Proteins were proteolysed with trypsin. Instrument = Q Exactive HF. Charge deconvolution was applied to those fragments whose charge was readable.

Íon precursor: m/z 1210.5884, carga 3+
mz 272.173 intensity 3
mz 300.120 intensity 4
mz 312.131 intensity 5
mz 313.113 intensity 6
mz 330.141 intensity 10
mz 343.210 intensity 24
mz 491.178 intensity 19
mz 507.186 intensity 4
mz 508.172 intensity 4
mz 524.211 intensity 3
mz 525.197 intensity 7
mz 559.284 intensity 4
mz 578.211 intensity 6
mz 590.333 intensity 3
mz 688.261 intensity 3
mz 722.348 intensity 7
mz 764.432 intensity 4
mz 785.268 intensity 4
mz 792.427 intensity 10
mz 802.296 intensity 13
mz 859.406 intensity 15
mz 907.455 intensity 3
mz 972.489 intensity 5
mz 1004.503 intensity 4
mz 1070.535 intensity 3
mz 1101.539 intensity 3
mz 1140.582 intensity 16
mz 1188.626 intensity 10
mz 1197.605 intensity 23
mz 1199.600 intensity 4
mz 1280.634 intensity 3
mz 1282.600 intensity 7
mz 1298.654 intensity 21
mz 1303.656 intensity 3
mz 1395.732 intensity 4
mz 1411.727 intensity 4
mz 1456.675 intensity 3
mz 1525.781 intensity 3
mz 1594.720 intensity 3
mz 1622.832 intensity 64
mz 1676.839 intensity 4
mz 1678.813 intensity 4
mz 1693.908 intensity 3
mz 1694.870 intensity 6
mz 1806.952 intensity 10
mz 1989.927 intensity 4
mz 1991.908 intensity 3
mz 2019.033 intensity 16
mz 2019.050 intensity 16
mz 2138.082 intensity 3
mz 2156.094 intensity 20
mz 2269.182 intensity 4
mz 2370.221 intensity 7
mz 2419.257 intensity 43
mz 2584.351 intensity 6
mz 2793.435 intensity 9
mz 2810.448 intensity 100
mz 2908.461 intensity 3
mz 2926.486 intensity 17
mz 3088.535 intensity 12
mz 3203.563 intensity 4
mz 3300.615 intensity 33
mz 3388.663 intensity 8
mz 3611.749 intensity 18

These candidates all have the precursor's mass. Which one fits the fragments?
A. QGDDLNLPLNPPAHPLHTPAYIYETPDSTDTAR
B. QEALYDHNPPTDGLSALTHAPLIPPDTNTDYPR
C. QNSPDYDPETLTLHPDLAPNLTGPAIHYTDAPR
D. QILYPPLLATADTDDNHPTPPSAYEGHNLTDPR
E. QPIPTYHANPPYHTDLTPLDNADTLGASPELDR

QNSPDYDPETLTLHPDLAPNLTGPAIHYTDAPR, choice C. Matched b and y ions stand at 0 for A, 1 for B, 23 for C, 3 for D and 0 for E.

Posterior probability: 99%
Explained peaks: 272.173 (y2) | 300.120 (int SPD) | 312.131 (b3-H2O) | 313.113 (b3-NH3) | 330.141 (b3) | 343.210 (y3) | 491.178 (int PDYD) | 524.211 (b5-H2O) | 525.197 (b5-NH3) | 559.284 (y5) | 688.261 (b6-NH3) | 722.348 (y6) | 802.296 (b7-H2O) | 859.406 (y7) | 972.489 (y8) | 1140.582 (y10) | 1197.605 (y11) | 1280.634 (y12-H2O) | 1298.654 (y12) | 1411.727 (y13) | 1456.675 (b13-H2O) | 1525.781 (y14) | 1594.720 (b14-NH3) | 1622.832 (y15) | 1676.839 (y16-NH3) | 1806.952 (y17) | 1989.927 (b18-H2O) | 2019.033 (y19) | 2138.082 (y20-H2O) | 2156.094 (y20) | 2269.182 (y21) | 2370.221 (y22) | 2584.351 (y24) | 2793.435 (y26-NH3) | 2810.448 (y26) | 3088.535 (y28) | 3203.563 (y29) | 3300.615 (y30)